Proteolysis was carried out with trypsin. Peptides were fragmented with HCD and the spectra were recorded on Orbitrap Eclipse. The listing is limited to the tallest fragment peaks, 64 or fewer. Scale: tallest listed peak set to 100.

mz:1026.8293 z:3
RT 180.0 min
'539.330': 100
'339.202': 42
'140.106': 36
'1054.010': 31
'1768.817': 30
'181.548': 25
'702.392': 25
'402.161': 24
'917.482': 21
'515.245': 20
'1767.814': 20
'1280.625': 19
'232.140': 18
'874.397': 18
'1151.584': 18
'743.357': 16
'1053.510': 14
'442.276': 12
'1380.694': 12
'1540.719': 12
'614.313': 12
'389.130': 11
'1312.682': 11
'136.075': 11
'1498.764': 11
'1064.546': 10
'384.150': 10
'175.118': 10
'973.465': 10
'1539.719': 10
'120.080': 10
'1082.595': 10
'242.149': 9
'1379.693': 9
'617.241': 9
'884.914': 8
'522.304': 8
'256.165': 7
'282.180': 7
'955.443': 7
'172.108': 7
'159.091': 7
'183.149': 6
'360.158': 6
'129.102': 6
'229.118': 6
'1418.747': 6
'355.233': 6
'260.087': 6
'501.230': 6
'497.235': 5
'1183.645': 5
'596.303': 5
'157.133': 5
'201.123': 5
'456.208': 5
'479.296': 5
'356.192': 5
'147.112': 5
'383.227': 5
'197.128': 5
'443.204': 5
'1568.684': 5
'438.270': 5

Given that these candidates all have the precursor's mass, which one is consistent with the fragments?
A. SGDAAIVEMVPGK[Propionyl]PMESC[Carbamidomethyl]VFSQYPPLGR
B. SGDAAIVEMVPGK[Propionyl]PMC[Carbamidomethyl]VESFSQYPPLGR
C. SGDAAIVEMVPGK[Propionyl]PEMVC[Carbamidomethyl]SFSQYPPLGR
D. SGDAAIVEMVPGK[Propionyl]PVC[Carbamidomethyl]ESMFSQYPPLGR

Candidate B. Looking at matched b and y ions, we get 17 for A, 20 for B, 17 for C and 16 for D.

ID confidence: high, 90%
Interpreted peaks:
| m/z | ion |
|---|---|
| 175.118 | y1+ |
| 232.140 | y2+ |
| 442.276 | y4+ |
| 539.330 | y5+ |
| 702.392 | y6+ |
| 917.482 | y8+ |
| 1064.546 | y9+ |
| 1151.584 | y10+ |
| 1280.625 | y11+ |
| 1379.693 | y12+ |
| 1539.719 | y13+ |
| 1767.814 | y15+ |
| 1053.510 | y18++ |
| 260.087 | b3+ |
| 402.161 | b5+ |
| 515.245 | b6+ |
| 614.313 | b7+ |
| 743.357 | b8+ |
| 874.397 | b9+ |
| 973.465 | b10+ |
| 522.304 | y5-NH3+ |
| 384.150 | b5-H2O+ |
| 497.235 | b6-H2O+ |
| 596.303 | b7-H2O+ |
| 197.128 | internal VP |
| 201.123 | internal VE-CO |
| 229.118 | internal VE |
| 242.149 | internal GK[Propionyl] |
| 256.165 | internal AAI |
| 282.180 | internal K[Propionyl]P |
| 339.202 | internal PGK[Propionyl] |
| 355.233 | internal AAIV |
| 360.158 | internal VEM |
| 389.130 | internal PMC[Carbamidomethyl] |
| 438.270 | internal VPGK[Propionyl] |
| 617.241 | internal PMC[Carbamidomethyl]VE |
| 120.080 | immonium F |
| 136.075 | immonium Y |
| 1054.010 | y18++ 13C |
| 1380.694 | y12+ 13C |
| 1540.719 | y13+ 13C |
| 1768.817 | y15+ 13C |